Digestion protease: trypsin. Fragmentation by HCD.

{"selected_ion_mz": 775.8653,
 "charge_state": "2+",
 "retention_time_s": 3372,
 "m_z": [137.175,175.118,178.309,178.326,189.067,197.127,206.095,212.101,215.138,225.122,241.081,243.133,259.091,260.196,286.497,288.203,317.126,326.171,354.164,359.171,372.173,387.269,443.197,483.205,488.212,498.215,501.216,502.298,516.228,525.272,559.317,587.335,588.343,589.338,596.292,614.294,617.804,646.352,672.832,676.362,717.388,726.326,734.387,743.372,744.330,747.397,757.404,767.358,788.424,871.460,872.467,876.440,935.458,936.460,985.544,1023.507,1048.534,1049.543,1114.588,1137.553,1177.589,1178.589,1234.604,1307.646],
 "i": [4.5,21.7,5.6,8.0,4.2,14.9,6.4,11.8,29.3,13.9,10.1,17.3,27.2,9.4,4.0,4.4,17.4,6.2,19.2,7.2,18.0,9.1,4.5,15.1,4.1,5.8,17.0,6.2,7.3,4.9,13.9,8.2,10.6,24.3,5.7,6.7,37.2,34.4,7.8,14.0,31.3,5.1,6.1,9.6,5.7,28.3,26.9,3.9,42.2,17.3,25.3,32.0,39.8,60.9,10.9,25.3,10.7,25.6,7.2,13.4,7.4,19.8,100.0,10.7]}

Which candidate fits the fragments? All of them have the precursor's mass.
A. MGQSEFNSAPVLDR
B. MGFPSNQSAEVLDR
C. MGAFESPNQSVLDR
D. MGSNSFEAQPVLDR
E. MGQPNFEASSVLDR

MGQPNFEASSVLDR, listed as E. b and y ions that find a matching peak: 7 for A, 3 for B, 5 for C, 3 for D and 11 for E.

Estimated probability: 99%
Explained peaks:
y(1)+	175.118
b(2)+	189.067
b(3)+	317.126
int PNF	359.171
int PNFE	488.212
y(4)+	502.298
y(11)++	617.804
y(12)-H2O++	672.832
y(6)+	676.362
y(7)+	747.397
precursor-NH3++	767.358
y(8)+	876.440
y(9)+	1023.507
y(10)+	1137.553
y(11)+	1234.604
Probable second peptide in the scan: ELEEIM[Oxidation]AASGDVIR [z=2] - b(2)+ 243.133, y(2)+ 288.203, b(3)+ 372.173, y(3)+ 387.269, b(4)+ 501.216, y(5)+ 559.317, y(6)+ 646.352, y(7)+ 717.388, y(8)+ 788.424, y(9)+ 935.458, y(11)+ 1177.589